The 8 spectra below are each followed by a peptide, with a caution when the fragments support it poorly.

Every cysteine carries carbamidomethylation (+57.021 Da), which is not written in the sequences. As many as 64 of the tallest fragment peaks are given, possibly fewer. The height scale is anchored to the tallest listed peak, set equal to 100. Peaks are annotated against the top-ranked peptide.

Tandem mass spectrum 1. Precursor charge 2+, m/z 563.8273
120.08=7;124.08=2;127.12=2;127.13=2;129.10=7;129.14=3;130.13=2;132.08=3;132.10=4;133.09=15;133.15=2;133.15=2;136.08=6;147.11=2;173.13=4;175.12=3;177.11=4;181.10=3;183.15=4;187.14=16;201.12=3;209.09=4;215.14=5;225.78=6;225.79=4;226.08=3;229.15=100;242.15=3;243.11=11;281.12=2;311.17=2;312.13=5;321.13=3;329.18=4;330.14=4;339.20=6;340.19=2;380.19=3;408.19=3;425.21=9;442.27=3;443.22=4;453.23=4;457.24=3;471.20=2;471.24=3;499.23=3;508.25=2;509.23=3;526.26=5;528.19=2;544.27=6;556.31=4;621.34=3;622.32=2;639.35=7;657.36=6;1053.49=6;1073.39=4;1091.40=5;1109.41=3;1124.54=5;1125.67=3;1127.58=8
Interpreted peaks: 132.10 -> y1; 229.15 -> y2; 312.13 -> b4-H2O; 330.14 -> b4; 425.21 -> b5-H2O; 443.22 -> b5
Best match: AGSNLKVDIPI
P(correct): 0.50
Measured neutral mass: 1125.640 Da

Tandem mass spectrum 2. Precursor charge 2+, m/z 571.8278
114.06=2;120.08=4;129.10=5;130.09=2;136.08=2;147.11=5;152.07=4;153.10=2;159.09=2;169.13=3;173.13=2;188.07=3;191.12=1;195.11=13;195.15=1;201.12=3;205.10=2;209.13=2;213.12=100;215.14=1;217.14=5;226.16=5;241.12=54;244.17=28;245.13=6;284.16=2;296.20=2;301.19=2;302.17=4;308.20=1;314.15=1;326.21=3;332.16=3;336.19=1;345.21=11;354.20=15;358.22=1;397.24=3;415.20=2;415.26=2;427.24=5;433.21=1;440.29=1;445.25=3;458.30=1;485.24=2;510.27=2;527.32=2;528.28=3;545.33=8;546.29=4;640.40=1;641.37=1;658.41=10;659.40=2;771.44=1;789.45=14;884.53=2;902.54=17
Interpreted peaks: 114.06 -> a1; 129.10 -> y1-H2O; 130.09 -> y1-NH3; 147.11 -> y1; 173.13 -> internal IS-CO; 201.12 -> internal IS; 213.12 -> a2; 215.14 -> internal LT; 217.14 -> internal LM-CO; 226.16 -> y2-H2O; 241.12 -> b2; 244.17 -> y2; 245.13 -> internal LM; 284.16 -> internal SLT-H2O; 302.17 -> internal SLT; 314.15 -> internal MIS-H2O; 326.21 -> a3; 332.16 -> internal MIS; 336.19 -> b3-H2O; 345.21 -> y3; 354.20 -> b3; 358.22 -> internal LMI; 415.26 -> internal ISLT; 440.29 -> y4-H2O; 445.25 -> internal LMIS; 458.30 -> y4; 485.24 -> b4; 527.32 -> y5-H2O; 545.33 -> y5; 640.40 -> y6-H2O; 658.41 -> y6; 771.44 -> y7-H2O; 789.45 -> y7; 884.53 -> y8-H2O; 902.54 -> y8
Best match: [Delta:H(2)C(2)]-DVLMISLTPK
P(correct): 0.85
Matched intensity: 83%
Measured neutral mass: 1141.641 Da
Stretches of unproven order: D1-V2

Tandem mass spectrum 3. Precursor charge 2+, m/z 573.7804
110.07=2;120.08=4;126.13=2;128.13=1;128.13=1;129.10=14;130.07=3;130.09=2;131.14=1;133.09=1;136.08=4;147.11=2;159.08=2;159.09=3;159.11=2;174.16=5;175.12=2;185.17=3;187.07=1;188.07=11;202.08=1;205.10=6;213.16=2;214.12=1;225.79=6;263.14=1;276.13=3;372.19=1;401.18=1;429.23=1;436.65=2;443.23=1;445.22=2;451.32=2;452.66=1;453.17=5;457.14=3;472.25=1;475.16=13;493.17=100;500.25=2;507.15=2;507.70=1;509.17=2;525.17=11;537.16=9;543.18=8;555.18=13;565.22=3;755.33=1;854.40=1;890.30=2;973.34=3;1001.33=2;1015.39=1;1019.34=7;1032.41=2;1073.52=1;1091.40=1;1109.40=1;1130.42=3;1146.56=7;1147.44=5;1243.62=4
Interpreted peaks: 159.08 -> b2; 159.09 -> immonium W; 205.10 -> y1; 276.13 -> y2; 401.18 -> b4; 472.25 -> a5; 500.25 -> b5; 755.33 -> b8-NH3; 854.40 -> b9-NH3; 1146.56 -> parent
Best match: ASQNVGTNVAW
P(correct): 0.85
Matched intensity: 9%
Measured neutral mass: 1145.546 Da
Stretches of unproven order: A1-S2, Q3-N4, G6-V9

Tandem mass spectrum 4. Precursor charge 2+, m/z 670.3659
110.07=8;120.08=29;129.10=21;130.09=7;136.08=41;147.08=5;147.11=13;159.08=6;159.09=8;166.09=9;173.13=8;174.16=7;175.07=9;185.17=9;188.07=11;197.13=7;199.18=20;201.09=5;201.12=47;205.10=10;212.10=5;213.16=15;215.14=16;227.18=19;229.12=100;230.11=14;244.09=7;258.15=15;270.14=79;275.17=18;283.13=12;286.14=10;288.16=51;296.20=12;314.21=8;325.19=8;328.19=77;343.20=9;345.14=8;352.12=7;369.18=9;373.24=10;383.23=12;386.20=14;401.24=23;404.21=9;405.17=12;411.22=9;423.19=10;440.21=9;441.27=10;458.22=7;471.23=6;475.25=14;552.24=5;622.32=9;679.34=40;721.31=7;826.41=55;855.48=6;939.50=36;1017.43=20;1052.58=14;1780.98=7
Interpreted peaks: 120.08 -> immonium F; 129.10 -> y1-H2O; 130.09 -> y1-NH3; 147.08 -> a2; 147.11 -> y1; 173.13 -> internal SL-CO; 175.07 -> b2; 199.18 -> internal LL-CO; 201.12 -> internal SL; 205.10 -> internal FG; 227.18 -> internal LL; 258.15 -> y2-NH3; 270.14 -> b3-H2O; 275.17 -> y2; 288.16 -> b3; 296.20 -> internal SLL-H2O; 314.21 -> internal SLL; 373.24 -> a4; 383.23 -> b4-H2O; 386.20 -> y3-H2O; 401.24 -> b4; 404.21 -> y3; 405.17 -> internal GFAE; 458.22 -> y4-NH3; 475.25 -> y4; 622.32 -> y5; 679.34 -> y6; 826.41 -> y7; 939.50 -> y8; 1052.58 -> y9
Best match: SSLLLFGFAEQK
P(correct): 0.99
Matched intensity: 56%
Measured neutral mass: 1338.717 Da
Stretches of unproven order: none

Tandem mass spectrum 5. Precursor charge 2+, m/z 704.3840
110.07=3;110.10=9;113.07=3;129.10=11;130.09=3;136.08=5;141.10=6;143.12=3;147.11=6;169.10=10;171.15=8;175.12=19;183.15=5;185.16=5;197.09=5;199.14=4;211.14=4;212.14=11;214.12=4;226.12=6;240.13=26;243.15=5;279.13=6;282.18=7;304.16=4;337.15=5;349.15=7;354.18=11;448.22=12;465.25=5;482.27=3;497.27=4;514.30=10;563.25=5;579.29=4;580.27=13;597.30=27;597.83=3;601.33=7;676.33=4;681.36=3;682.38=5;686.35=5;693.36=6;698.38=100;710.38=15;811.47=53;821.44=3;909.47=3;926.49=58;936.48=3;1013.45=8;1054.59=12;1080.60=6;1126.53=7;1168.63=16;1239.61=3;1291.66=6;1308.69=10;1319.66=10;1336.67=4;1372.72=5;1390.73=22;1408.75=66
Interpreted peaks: 175.12 -> y1; 183.15 -> internal LP-CO; 211.14 -> internal LP; 212.14 -> a2; 240.13 -> b2; 243.15 -> internal NK; 304.16 -> y2; 337.15 -> b3-NH3; 354.18 -> b3; 465.25 -> b4-NH3; 482.27 -> b4; 497.27 -> y4-NH3; 514.30 -> y4; 579.29 -> b5-H2O; 580.27 -> b5-NH3; 597.30 -> b5; 601.33 -> y5; 681.36 -> y6-NH3; 693.36 -> b6-NH3; 698.38 -> y6; 710.38 -> b6; 811.47 -> y7; 909.47 -> y8-NH3; 926.49 -> y8; 1054.59 -> y9; 1168.63 -> y10
Best match: [Delta:H(2)C(2)]-VNNKDLPSPIER
P(correct): 0.25
Measured neutral mass: 1406.753 Da

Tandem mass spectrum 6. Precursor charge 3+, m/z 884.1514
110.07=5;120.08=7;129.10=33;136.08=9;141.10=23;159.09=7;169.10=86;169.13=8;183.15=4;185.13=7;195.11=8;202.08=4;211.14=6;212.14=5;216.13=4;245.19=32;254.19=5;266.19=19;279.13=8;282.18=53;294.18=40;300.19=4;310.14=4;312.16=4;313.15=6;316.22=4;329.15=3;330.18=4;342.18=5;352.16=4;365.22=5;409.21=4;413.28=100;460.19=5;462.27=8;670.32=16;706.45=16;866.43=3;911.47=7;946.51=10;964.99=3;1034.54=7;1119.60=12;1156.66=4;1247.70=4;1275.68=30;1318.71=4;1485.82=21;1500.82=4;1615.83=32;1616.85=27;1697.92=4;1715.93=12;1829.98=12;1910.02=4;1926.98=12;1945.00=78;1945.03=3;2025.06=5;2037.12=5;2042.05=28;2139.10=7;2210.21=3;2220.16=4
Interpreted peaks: 141.10 -> internal PA-CO; 169.10 -> internal PA; 183.15 -> internal PI-CO; 185.13 -> internal AL; 195.11 -> internal PP; 202.08 -> b2; 211.14 -> internal PI; 216.13 -> internal SK; 245.19 -> y2; 282.18 -> internal PAL; 294.18 -> internal PPV; 310.14 -> internal DPP; 313.15 -> b3-NH3; 316.22 -> y3; 329.15 -> internal VND; 330.18 -> b3; 342.18 -> internal PIM; 365.22 -> internal PPAV; 413.28 -> y4; 460.19 -> internal MVND; 462.27 -> internal PPAVP; 670.32 -> internal PIMVND; 706.45 -> y7; 911.47 -> b9; 1119.60 -> b22++; 1275.68 -> b13; 1485.82 -> b15; 1616.85 -> b16; 1697.92 -> b17-H2O; 1715.93 -> b17; 1829.98 -> b18; 1926.98 -> b19-H2O; 1945.00 -> b19; 2042.05 -> b20; 2139.10 -> b21; 2220.16 -> b22-H2O
Best match: NSKPEAGARPPAVPIMVNDPPVPALL
P(correct): 0.99
Matched intensity: 76%
Measured neutral mass: 2649.432 Da
Stretches of unproven order: N1-S2, P4-R9, P10-V13, P14-I15

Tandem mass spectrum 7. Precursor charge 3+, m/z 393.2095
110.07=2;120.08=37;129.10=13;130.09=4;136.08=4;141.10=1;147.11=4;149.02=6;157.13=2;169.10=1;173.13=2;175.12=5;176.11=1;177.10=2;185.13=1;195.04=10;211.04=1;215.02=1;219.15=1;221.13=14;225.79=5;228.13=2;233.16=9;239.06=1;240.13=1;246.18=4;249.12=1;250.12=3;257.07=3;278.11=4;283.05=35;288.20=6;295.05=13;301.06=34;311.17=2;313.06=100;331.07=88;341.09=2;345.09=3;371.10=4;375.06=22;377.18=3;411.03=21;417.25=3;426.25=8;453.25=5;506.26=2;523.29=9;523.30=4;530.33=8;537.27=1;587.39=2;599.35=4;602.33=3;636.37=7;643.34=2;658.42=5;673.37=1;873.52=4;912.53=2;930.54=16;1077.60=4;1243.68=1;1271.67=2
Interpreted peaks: 141.10 -> a2; 169.10 -> b2; 175.12 -> y1; 240.13 -> b3; 311.17 -> b4; 426.25 -> y4; 453.25 -> b6; 523.30 -> y5
Best match: PAAAAAMAPPGPR
P(correct): 0.75
Measured neutral mass: 1176.607 Da

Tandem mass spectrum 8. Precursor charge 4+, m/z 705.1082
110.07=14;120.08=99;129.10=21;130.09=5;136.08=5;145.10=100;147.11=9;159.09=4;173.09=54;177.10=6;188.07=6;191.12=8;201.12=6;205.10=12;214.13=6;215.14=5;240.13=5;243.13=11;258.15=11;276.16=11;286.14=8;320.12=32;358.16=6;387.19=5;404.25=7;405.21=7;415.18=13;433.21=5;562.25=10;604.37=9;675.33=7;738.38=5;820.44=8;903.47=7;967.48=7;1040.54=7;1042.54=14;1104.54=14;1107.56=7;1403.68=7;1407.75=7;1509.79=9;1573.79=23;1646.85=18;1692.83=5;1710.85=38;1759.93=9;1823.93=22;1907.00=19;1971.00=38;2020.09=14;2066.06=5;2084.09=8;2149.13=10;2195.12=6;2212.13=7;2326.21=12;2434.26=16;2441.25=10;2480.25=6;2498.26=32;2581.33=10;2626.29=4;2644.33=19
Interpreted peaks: 110.07 -> immonium H; 120.08 -> immonium F; 129.10 -> y1-H2O; 130.09 -> y1-NH3; 145.10 -> a2; 147.11 -> y1; 173.09 -> b2; 177.10 -> internal FG-CO; 201.12 -> internal SL; 205.10 -> internal FG; 215.14 -> internal LE-CO; 243.13 -> internal LE; 258.15 -> y2-H2O; 276.16 -> y2; 286.14 -> internal GDL; 320.12 -> internal FGD; 358.16 -> internal DLE; 404.25 -> y3; 415.18 -> internal GDLE; 433.21 -> internal FGDL; 604.37 -> y5; 738.38 -> y19+++; 820.44 -> y7; 903.47 -> y8-CH4SO; 967.48 -> y8; 1040.54 -> y9-CH4SO; 1042.54 -> y18++; 1104.54 -> y9; 1403.68 -> y12; 1509.79 -> y14-CH4SO; 1573.79 -> y14; 1646.85 -> y15-CH4SO; 1692.83 -> y15-H2O; 1710.85 -> y15; 1759.93 -> y16-CH4SO; 1823.93 -> y16; 1907.00 -> y17-CH4SO; 1971.00 -> y17; 2020.09 -> y18-CH4SO; 2084.09 -> y18; 2149.13 -> y19-CH4SO; 2195.12 -> y19-H2O; 2326.21 -> y20; 2434.26 -> y22-CH4SO; 2441.25 -> y21; 2480.25 -> y22-H2O; 2498.26 -> y22; 2581.33 -> y23-CH4SO
Best match: TAFGDLEIFLHGLGLEHM[Oxidation]TDSLKEK
P(correct): 0.99
Matched intensity: 88%
Measured neutral mass: 2816.404 Da
Stretches of unproven order: T1-A2, G12-L13, G14-E16, T19-D20, S21-L22

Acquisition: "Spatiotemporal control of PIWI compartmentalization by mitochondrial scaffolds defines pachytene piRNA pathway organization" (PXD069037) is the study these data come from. Sampled organism(s): Mus musculus. Enzyme: trypsin. Instrument used: Q Exactive. Where isotope peaks gave a fragment's charge, it was converted to its singly charged m/z.